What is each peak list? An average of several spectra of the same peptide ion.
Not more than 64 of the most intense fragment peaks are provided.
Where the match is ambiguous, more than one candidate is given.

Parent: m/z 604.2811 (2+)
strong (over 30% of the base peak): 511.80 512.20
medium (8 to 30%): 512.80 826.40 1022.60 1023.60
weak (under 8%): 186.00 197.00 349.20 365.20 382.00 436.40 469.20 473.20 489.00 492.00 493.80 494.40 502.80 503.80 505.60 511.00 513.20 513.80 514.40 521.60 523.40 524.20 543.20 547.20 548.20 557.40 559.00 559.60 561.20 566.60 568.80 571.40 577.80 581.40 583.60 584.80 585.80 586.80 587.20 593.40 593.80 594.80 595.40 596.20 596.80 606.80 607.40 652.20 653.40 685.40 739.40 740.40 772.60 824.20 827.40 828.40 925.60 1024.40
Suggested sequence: NAPVSSESSSSR (confidence 99%)
Chemical formula: C46H78N16O22
Matched intensity: 47%
Order not shown by the fragments: N1-A2, S10-R12
Fragment matches:
y(10)^2+: 511.80
y(10): 1022.60
y(8): 826.40
y(10) 13C: 1023.60
y(8) 13C: 827.40
y(3): 349.20
y(7): 739.40
y(6): 652.20
y(5): 523.40
y(7) 13C: 740.40
y(4): 436.40
b(2): 186.00
y(9): 925.60
b(7): 685.40

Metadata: The sample material stems from Danio rerio. The fragmentation method was CID. The fragment scans are low resolution (about ±0.5 m/z).